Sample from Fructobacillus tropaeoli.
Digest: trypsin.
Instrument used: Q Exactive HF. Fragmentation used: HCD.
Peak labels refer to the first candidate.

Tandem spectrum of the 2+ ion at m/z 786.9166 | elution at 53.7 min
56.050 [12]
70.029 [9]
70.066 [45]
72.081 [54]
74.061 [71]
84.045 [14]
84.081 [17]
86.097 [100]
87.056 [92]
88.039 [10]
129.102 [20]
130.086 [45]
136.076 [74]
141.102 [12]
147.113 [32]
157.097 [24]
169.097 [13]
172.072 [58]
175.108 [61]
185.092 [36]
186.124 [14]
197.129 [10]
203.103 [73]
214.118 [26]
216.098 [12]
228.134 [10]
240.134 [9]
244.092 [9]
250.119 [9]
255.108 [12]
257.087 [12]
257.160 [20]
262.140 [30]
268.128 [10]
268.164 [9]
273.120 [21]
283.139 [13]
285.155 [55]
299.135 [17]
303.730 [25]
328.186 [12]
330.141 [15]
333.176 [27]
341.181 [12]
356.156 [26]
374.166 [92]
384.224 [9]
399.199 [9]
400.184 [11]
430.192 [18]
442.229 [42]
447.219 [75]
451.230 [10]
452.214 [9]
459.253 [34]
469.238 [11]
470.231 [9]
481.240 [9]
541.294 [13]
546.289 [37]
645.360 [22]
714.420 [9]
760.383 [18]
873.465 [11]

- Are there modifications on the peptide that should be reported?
  No, none to report.

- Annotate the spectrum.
  72.08 imm. V | 74.06 a1 | 84.08 imm. K-NH3 | 86.10 imm. L/I | 87.06 imm. N | 88.04 imm. D | 129.10 y1-H2O | 130.09 y1-NH3 | 147.11 y1 | 172.07 NG internal | 175.11 a2 | 185.09 b2-H2O | 186.12 NV-CO internal | 203.10 b2 | 214.12 NV internal | 216.10 TN internal | 228.13 IN internal | 255.11 TNG-H2O internal | 262.14 y2 | 273.12 TNG internal | 285.16 NGI internal | 299.14 b3-H2O | 328.19 VLD internal | 333.18 y3 | 356.16 b4-H2O | 374.17 b4 | 384.22 GINV internal | 399.20 NGIN internal | 400.18 VNAD internal | 430.19 y4-NH3 | 442.23 NVLD internal | 447.22 y4 | 469.24 b5-H2O | 546.29 y5 | 645.36 y6 | 760.38 y7 | 873.47 y8

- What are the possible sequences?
  TTNGINVLDVVNADK (99%)

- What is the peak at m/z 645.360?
  The peak at m/z 645.360 is y6: the last 6 residues (VVNADK), charge 1+.